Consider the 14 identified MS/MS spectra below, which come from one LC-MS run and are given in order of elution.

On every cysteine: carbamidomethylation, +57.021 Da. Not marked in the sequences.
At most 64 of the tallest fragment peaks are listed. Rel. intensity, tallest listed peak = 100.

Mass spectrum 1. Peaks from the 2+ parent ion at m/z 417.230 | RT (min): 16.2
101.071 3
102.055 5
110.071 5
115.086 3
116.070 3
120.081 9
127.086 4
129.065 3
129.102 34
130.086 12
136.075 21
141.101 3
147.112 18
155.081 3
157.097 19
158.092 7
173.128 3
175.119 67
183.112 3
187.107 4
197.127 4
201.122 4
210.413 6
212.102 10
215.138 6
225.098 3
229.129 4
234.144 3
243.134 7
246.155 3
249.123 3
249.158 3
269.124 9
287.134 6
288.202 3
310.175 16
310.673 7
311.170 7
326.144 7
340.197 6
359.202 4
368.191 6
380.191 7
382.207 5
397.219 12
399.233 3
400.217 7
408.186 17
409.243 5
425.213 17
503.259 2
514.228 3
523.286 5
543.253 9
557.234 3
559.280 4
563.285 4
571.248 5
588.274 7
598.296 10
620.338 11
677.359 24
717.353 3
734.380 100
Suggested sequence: VGGPNVYK
How sure: near certain
Other possibilities: n/a
Calculated monoisotopic mass: 832.4443 Da
Annotated peaks:
internal-GP-CO 127.086
a2 129.102
y1-NH3 130.086
Imm-Y 136.075
y1 147.112
internal-GP 155.081
b2 157.097
internal-PN 212.102
internal-GPN 269.124
y2 310.175
y5++ 310.673
b4 311.170
internal-GGPN 326.144
internal-GPNV 368.191
a5 397.219
b5-NH3 408.186
y3 409.243
b5 425.213
y4 523.286
y5 620.338
y6 677.359
y7-NH3 717.353
y7 734.380

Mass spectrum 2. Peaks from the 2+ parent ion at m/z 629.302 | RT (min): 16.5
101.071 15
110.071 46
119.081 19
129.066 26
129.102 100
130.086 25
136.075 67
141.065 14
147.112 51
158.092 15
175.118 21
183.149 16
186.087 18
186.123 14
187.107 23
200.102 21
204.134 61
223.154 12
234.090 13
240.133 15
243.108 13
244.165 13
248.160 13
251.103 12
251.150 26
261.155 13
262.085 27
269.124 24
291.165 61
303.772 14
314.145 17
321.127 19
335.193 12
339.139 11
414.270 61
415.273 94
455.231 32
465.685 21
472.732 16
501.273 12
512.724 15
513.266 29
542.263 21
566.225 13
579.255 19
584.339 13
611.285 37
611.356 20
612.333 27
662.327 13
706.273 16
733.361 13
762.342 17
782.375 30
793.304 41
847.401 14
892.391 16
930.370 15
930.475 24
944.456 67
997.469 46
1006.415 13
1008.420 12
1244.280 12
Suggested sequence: AGANPNASNQWK
How sure: near certain
Other possibilities: n/a
Calculated monoisotopic mass: 1256.5898 Da
Annotated peaks:
a2 101.071
b2 129.066
y1-H2O 129.102
y1-NH3 130.086
y1 147.112
b3 200.102
b4 314.145
y8++ 472.732
b7-NH3 579.255
y5 662.327
y6 733.361
y7 847.401
y8 944.456

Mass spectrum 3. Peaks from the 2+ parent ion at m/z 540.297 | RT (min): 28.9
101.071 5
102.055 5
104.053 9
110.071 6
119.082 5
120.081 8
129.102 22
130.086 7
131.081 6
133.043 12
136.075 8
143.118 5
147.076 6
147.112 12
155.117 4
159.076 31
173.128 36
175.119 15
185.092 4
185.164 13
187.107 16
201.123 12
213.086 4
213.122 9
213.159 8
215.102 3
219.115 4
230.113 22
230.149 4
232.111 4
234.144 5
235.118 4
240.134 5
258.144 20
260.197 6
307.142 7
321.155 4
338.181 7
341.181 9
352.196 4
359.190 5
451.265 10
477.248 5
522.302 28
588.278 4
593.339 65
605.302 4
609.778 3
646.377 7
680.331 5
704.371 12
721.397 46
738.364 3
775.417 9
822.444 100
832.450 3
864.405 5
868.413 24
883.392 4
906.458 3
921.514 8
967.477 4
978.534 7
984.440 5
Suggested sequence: TGVTQAALYR
How sure: near certain
Other possibilities: n/a
Calculated monoisotopic mass: 1078.5771 Da
Annotated peaks:
Imm-Q 101.071
a2 131.081
Imm-Y 136.075
b2 159.076
internal-VT-CO 173.128
y1 175.119
internal-VT 201.123
internal-TQ 230.113
a3 230.149
b3-H2O 240.134
b3 258.144
y2-NH3 321.155
y2 338.181
b4-H2O 341.181
b4 359.190
y3 451.265
y4 522.302
y5 593.339
y6-NH3 704.371
y6 721.397
y7 822.444
y8 921.514
y9 978.534

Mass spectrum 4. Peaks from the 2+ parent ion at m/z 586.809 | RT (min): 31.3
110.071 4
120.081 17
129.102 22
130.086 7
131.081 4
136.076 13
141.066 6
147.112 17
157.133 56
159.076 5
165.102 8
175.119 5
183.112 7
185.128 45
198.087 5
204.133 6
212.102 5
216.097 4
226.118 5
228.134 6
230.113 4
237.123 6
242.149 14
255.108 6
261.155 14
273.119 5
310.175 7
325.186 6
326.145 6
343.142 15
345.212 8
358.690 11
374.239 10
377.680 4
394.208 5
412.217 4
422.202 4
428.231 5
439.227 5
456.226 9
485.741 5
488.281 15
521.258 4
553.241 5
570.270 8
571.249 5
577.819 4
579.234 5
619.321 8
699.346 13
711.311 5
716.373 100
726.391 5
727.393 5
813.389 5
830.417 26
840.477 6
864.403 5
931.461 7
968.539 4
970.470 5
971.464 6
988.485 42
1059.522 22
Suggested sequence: LAGTNPMNLNK
How sure: near certain
Other possibilities: n/a
Calculated monoisotopic mass: 1171.6019 Da
Annotated peaks:
y1-H2O 129.102
y1-NH3 130.086
internal-GT-CO 131.081
internal-GT-H2O 141.066
y1 147.112
a2 157.133
internal-GT 159.076
b2 185.128
internal-TN-H2O 198.087
internal-NP 212.102
internal-TN 216.097
internal-NL 228.134
internal-AGT 230.113
b3 242.149
internal-GTN-H2O 255.108
y2 261.155
internal-GTN 273.119
b4-H2O 325.186
internal-NPM 343.142
y6++ 358.690
y3 374.239
b5-H2O 439.227
internal-PMNL 456.226
y9-H2O++ 485.741
y4 488.281
y10-H2O++ 521.258
internal-PMNLN 570.270
y5 619.321
y6-NH3 699.346
y6 716.373
y7-NH3 813.389
y7 830.417
y8 931.461
y9-H2O 970.470
y9-NH3 971.464
y9 988.485
y10 1059.522

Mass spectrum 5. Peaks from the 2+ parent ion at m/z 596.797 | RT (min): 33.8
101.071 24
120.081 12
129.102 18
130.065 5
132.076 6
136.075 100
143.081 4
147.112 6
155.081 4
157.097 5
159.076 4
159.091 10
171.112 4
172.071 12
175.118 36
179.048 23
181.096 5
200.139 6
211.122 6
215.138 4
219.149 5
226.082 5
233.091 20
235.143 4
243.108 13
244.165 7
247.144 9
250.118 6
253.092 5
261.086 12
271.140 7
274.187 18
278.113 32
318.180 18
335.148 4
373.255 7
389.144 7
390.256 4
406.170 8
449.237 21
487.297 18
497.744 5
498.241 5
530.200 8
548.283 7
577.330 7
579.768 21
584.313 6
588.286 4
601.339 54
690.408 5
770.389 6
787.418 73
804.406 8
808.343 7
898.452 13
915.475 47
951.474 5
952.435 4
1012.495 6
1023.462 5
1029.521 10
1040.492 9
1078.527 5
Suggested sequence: YNQWNNVVR
How sure: near certain
Other possibilities: n/a
Calculated monoisotopic mass: 1191.5785 Da
Annotated peaks:
Imm-Q 101.071
Imm-Y 136.075
Imm-W 159.091
y1 175.118
internal-NQ 243.108
a2 250.118
b2-NH3 261.086
y2 274.187
b2 278.113
y3 373.255
b3-NH3 389.144
b3 406.170
y4 487.297
y5-NH3 584.313
precursor-NH3++ 588.286
y5 601.339
y6-NH3 770.389
y6 787.418
y7-NH3 898.452
y7 915.475
y8-NH3 1012.495
y8 1029.521

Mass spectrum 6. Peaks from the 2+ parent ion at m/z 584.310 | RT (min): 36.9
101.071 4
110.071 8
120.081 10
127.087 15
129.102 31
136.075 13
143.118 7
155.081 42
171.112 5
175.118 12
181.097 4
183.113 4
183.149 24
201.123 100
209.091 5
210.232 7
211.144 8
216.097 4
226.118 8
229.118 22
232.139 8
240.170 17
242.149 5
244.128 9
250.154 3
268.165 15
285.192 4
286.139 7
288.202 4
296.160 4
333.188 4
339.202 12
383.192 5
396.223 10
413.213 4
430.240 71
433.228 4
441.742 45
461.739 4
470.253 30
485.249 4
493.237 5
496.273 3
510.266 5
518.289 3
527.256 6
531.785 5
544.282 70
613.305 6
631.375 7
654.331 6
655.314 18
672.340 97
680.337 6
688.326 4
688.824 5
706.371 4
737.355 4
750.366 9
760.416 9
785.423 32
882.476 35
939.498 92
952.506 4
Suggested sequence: DIGPIQNPTGR
How sure: near certain
Other possibilities: n/a
Calculated monoisotopic mass: 1166.6044 Da
Annotated peaks:
Imm-Q 101.071
internal-GP-CO 127.087
internal-IG-CO 143.118
internal-GP 155.081
internal-IG 171.112
y1 175.118
internal-PI-CO 183.149
a2 201.123
internal-PI 211.144
b2 229.118
y2 232.139
internal-IQ 242.149
internal-IGP 268.165
b3 286.139
y3 333.188
internal-PIQ 339.202
b4 383.192
internal-GPIQ 396.223
y4-NH3 413.213
y4 430.240
y8-NH3++ 433.228
y8++ 441.742
y9-NH3++ 461.739
y9++ 470.253
b5 496.273
y5-NH3 527.256
y5 544.282
y6-H2O 654.331
y6-NH3 655.314
y6 672.340
y7 785.423
y8 882.476
y9 939.498

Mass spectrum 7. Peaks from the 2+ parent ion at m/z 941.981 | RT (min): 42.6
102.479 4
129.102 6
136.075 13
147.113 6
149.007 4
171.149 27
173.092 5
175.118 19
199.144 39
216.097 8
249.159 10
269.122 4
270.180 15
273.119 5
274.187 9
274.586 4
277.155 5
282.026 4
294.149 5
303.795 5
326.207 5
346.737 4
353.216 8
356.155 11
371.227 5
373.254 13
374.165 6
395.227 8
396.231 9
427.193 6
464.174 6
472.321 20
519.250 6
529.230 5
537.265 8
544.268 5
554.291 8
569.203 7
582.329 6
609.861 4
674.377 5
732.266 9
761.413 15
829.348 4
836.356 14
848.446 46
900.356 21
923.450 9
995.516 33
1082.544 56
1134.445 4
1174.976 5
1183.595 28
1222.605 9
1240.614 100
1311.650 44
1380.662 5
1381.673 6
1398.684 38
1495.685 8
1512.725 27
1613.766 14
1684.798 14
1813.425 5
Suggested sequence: VVATNSAGTSFSSSDVVVR
How sure: near certain
Other possibilities: n/a
Calculated monoisotopic mass: 1881.9432 Da
Annotated peaks:
a2 171.149
internal-AT 173.092
y1 175.118
b2 199.144
internal-TN 216.097
b3 270.180
internal-NSA 273.119
y2 274.187
b4-H2O 353.216
b4 371.227
y3 373.254
internal-ATNS 374.165
y4 472.321
b6-H2O 554.291
y6 674.377
y7 761.413
y8 848.446
y9 995.516
y10 1082.544
y11 1183.595
y12-H2O 1222.605
y12 1240.614
y13 1311.650
y14-H2O 1380.662
y14-H2O isotope 1381.673
y14 1398.684
y15-NH3 1495.685
y15 1512.725
y16 1613.766
y17 1684.798

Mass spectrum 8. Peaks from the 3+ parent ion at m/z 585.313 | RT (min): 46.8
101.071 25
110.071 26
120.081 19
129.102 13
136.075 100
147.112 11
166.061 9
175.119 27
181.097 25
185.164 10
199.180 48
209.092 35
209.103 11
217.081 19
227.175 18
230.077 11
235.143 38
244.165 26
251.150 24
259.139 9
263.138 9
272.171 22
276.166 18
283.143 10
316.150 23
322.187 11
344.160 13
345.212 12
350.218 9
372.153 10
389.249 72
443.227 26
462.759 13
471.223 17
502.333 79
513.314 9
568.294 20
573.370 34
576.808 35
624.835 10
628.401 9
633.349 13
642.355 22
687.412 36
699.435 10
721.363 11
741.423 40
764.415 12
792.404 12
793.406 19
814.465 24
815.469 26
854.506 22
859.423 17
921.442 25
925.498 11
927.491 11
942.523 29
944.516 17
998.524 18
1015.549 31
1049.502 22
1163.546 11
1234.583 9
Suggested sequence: EPYVIHAEQNALLTR
How sure: near certain
Other possibilities: n/a
Calculated monoisotopic mass: 1752.9159 Da
Annotated peaks:
Imm-Q 101.071
Imm-H 110.071
Imm-Y 136.075
y1 175.119
b2-H2O 209.092
internal-HA 209.103
internal-YV-CO 235.143
internal-IH 251.150
y2-NH3 259.139
internal-YV 263.138
y2 276.166
internal-IHA 322.187
internal-VIH 350.218
b3-H2O 372.153
y3 389.249
b4-H2O 471.223
y4 502.333
y10-NH3++ 568.294
y5 573.370
y10++ 576.808
y11-NH3++ 624.835
y11++ 633.349
y6 687.412
b6-H2O 721.363
y13++ 764.415
b7-H2O 792.404
y7 815.469
b8-H2O 921.442
y8-NH3 927.491
y8 944.516
y9-NH3 998.524
y9 1015.549
b9-H2O 1049.502
b10-H2O 1163.546
b11-H2O 1234.583
Likely co-fragmented peptide: ILQDAGILTPK (2+), giving y1 147.112, b2 227.175, y2 244.165, y3 345.212, y6 628.401, y7 699.435, y8 814.465, y9 942.523

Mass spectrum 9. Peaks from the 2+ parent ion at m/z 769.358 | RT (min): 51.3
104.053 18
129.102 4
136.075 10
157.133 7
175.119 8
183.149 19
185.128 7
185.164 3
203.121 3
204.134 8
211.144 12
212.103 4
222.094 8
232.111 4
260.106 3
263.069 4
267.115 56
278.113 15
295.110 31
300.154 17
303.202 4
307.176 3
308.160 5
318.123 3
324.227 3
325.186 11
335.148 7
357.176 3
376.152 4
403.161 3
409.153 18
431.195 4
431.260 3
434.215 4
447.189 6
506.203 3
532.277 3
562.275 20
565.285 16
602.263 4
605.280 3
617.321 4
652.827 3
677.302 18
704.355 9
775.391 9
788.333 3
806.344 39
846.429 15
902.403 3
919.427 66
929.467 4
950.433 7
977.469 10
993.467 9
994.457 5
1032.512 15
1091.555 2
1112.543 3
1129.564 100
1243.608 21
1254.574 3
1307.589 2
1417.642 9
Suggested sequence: MYNPILEDQVCR
How sure: near certain
Other possibilities: n/a
Calculated monoisotopic mass: 1536.7065 Da
Annotated peaks:
Imm-M 104.053
Imm-Y 136.075
y1 175.119
internal-PI-CO 183.149
internal-PI 211.144
internal-NP 212.103
internal-VC-CO 232.111
internal-VC 260.106
a2 267.115
internal-YN 278.113
b2 295.110
y2-NH3 318.123
internal-PIL 324.227
internal-NPI 325.186
y2 335.148
b3 409.153
y3 434.215
b4 506.203
y4 562.275
y9++ 565.285
b5-NH3 602.263
y5 677.302
y6-H2O 788.333
y6 806.344
y7-NH3 902.403
y7 919.427
y8 1032.512
y9-NH3 1112.543
y9 1129.564
y10 1243.608
Likely co-fragmented peptide: ALDM[+15.9949]IMAASGEQVGK (2+), giving b2 185.128, y2 204.134, b3 300.154, y3 303.202, y4 431.260, b4 447.189, y6 617.321, y7 704.355, y8 775.391, y9 846.429, y10 977.469

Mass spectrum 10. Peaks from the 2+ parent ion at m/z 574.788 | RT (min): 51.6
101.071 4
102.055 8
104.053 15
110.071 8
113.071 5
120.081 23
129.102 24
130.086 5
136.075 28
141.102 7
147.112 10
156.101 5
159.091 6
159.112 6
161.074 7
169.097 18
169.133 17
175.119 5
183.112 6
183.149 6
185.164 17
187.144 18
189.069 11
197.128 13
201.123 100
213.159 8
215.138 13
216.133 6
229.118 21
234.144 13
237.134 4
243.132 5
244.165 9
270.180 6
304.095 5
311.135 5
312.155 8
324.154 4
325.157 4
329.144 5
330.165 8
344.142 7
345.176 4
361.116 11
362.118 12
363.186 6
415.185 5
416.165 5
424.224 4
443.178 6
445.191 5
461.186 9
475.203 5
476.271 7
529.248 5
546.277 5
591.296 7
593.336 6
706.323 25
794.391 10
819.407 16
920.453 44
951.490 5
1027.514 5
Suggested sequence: DITLDDLESK
How sure: near certain
Other possibilities: n/a
Calculated monoisotopic mass: 1147.5608 Da
Annotated peaks:
Imm-E 102.055
y1-H2O 129.102
y1-NH3 130.086
y1 147.112
a2 201.123
y2-H2O 216.133
b2 229.118
y2 234.144
b3-H2O 312.155
b3 330.165
internal-LDD 344.142
y3-H2O 345.176
y3 363.186
internal-TLDD 445.191
y4 476.271
y5 591.296
y6 706.323
y7 819.407
y8 920.453

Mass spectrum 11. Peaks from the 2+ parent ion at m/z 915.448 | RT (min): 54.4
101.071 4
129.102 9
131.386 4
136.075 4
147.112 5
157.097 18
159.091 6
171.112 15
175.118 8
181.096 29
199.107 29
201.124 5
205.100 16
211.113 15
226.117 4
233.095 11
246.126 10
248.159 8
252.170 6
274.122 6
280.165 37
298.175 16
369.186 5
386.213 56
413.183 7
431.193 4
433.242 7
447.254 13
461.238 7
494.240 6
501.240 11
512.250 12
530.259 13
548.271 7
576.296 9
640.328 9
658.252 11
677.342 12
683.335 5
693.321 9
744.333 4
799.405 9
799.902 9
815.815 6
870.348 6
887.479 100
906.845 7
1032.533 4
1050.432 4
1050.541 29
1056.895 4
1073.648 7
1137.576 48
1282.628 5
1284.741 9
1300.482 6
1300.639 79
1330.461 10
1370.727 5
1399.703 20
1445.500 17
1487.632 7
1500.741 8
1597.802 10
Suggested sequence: TMPTVYSYPLTEAQTK
How sure: very likely
Other possibilities: n/a
Calculated monoisotopic mass: 1828.8917 Da
Annotated peaks:
Imm-Q 101.071
y1-H2O 129.102
Imm-Y 136.075
y1 147.112
internal-PT-CO 171.112
internal-PT-H2O 181.096
internal-PT 199.107
internal-TV 201.124
a2 205.100
b2 233.095
y2 248.159
internal-PTV-H2O 280.165
internal-PTV 298.175
b4-H2O 413.183
b4 431.193
y4 447.254
internal-PTVY 461.238
b5-H2O 512.250
b5 530.259
internal-PTVYS 548.271
y5 576.296
internal-PLTEAQ 640.328
y6 677.342
b6 693.321
y14++ 799.405
y14++ isotope 799.902
y8 887.479
y9-H2O 1032.533
y9 1050.541
y10 1137.576
y11-H2O 1282.628
y11 1300.639
y12 1399.703
y13 1500.741
y14 1597.802

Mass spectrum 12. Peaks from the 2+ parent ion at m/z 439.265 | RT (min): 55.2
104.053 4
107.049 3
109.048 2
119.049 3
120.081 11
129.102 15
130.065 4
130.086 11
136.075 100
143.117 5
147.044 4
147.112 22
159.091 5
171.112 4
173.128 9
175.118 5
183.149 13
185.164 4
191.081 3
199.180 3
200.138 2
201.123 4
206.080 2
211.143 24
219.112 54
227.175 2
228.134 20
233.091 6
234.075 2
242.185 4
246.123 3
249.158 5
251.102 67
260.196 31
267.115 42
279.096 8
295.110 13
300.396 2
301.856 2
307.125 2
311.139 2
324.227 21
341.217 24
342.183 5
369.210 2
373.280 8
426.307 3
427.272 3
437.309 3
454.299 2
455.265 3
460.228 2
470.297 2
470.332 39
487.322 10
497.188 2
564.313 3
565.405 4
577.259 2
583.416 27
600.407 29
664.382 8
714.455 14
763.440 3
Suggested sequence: YMLPIIK
How sure: very likely
Other possibilities: YMLPLLK - long shot
These differ only by I and L, which have the same mass.
Calculated monoisotopic mass: 876.5143 Da
Annotated peaks, taking the likeliest candidate:
Imm-M 104.053
y1-H2O 129.102
y1-NH3 130.086
Imm-Y 136.075
y1 147.112
internal-LP-CO 183.149
internal-II-CO 199.180
internal-LP 211.143
internal-II 227.175
y2-H2O 242.185
y2 260.196
a2 267.115
b2 295.110
internal-LPI 324.227
internal-MLP 342.183
y3 373.280
internal-LPII 437.309
internal-MLPI 455.265
y4 470.332
y5 583.416
y6 714.455

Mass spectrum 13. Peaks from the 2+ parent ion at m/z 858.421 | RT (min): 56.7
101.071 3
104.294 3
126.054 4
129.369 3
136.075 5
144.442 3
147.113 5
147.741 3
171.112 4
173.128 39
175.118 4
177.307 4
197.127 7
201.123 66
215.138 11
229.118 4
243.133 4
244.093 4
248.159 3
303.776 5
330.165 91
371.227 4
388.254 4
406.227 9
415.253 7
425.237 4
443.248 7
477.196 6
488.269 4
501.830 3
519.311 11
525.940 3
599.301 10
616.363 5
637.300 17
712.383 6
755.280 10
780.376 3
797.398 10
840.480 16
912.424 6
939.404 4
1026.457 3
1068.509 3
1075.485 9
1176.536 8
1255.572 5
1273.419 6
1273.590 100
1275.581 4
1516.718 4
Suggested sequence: TVEIPTYDYDIASTK
How sure: near certain
Other possibilities: n/a
Calculated monoisotopic mass: 1714.8301 Da
Annotated peaks:
Imm-Y 136.075
y1 147.113
a2 173.128
b2 201.123
internal-EI-CO 215.138
internal-VE 229.118
internal-EI 243.133
y2 248.159
b3 330.165
y4 406.227
a4 415.253
b4-H2O 425.237
b4 443.248
internal-PTYD 477.196
y5 519.311
y11++ 637.300
internal-PTYDYD 755.280
y7-NH3 780.376
y7 797.398
y8 912.424
y9 1075.485
y10 1176.536
y11-H2O 1255.572
y11 1273.590

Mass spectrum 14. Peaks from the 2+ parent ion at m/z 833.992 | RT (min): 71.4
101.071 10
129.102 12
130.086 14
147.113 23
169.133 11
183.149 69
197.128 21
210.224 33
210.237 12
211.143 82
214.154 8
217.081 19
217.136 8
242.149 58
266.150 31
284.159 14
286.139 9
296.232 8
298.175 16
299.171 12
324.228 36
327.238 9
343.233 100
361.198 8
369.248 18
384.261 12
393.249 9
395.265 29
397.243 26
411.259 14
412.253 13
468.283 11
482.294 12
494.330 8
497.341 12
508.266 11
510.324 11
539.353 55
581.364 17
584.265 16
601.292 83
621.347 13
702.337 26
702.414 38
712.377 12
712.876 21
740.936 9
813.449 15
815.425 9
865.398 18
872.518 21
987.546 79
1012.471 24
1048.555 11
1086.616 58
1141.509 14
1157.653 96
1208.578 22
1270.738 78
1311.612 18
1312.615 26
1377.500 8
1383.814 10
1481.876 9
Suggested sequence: VSPIIAVDAVYPVPVK
How sure: near certain
Other possibilities: n/a
Calculated monoisotopic mass: 1665.9705 Da
Annotated peaks:
y1-H2O 129.102
y1-NH3 130.086
y1 147.113
internal-PV-CO 169.133
internal-PI-CO 183.149
internal-PV 197.128
internal-PI 211.143
b3-H2O 266.150
b3 284.159
internal-AVD 286.139
internal-SPI 298.175
internal-PII 324.228
y3 343.233
a4 369.248
internal-PVPV 393.249
internal-PIIA 395.265
b4 397.243
internal-SPII 411.259
internal-PIIAV 494.330
b5 510.324
y5 539.353
b6 581.364
y6 702.414
y14++ 740.936
y8 872.518
y9 987.546
y10 1086.616
y11 1157.653
y12 1270.738
y13 1383.814
Likely co-fragmented peptide: AGLLGLEFYTPENNK (2+), giving b3 242.149, b5 412.253, y5 601.292, y6 702.337, y7 865.398, y8 1012.471, y9 1141.509, y11 1311.612

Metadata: The sample was prepared from Actinia fragacea. Recorded for this sample: material: nematocysts; extract: SDT buffer protein extract, trypsin digest. Protein cleavage by trypsin. Analysis was carried out on Q Exactive HF.